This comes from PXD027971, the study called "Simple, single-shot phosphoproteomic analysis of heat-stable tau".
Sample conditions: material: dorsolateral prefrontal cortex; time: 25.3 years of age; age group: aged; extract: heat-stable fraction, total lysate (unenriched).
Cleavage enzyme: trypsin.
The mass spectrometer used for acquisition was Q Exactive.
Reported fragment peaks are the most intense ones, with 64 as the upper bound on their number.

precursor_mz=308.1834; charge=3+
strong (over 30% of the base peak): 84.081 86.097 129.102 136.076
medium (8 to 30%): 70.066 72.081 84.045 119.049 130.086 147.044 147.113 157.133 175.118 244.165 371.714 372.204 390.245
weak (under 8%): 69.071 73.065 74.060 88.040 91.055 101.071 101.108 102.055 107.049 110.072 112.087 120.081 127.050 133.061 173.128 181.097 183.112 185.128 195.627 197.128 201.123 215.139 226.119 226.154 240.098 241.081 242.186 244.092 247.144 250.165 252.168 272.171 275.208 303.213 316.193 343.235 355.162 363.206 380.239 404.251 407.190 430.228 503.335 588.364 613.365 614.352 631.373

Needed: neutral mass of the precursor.
A neutral mass of 921.528 Da follows from (m/z − 1.00728) × 3.

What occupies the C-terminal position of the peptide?
Lysine, i.e. K.

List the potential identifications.
YKDQIKK
Estimated confidence: 95%

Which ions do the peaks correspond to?
74.060	y1^2
84.045	immonium Q-NH3
84.081	immonium K-NH3
86.097	immonium L/I
88.040	immonium D
101.071	immonium Q
101.108	immonium K
129.102	y1-H2O
130.086	y1-NH3
136.076	immonium Y
147.113	y1
250.165	y4-NH3^2
275.208	y2
316.193	y5^2
380.239	y6^2
407.190	b3
613.365	y5-H2O
614.352	y5-NH3
631.373	y5

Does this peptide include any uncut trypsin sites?
2 (after K2 and K6).